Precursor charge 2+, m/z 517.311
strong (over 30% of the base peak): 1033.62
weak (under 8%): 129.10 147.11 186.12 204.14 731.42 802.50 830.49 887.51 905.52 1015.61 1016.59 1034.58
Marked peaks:
147.11 y1 +K
204.14 y2 +G
731.42 b7
830.49 b8 +V
887.51 b9 +G
129.10 y1-H2O
186.12 y2-H2O
802.50 a8
1033.62 precursor
Hits:
1. RVIFTGGVGK (confidence 90%)
Monoisotopic mass: 1032.6080 Da | Cleavages seen: 3 of 9 | Protein: Choline/ethanolaminephosphotransferase 1 (CEPT1, Q9Y6K0) | Protein positions: 267-276 | Organism: Homo sapiens | Residues whose order the peaks leave open: R1-G7

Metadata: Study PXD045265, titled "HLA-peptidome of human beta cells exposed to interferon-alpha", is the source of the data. Taxon: Homo sapiens. Immunopeptidomics of the human ECN90 beta-cell line, resting or exposed to interferon-alpha, to see how the cytokine changes the HLA class I peptide repertoire. Only interferon-alpha-treated runs are present in this subset, with biological replicates split into odd and even HPLC fractions. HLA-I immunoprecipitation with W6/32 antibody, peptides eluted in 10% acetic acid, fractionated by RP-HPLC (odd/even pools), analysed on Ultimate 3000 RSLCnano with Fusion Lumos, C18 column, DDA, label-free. Sample details: strain: ECN90 beta-cell line; material: pancreatic beta cells; treatment: interferon-alpha; fraction: odd HPLC fractions pool. Was there a digestion step? No, the peptides were measured without protease treatment.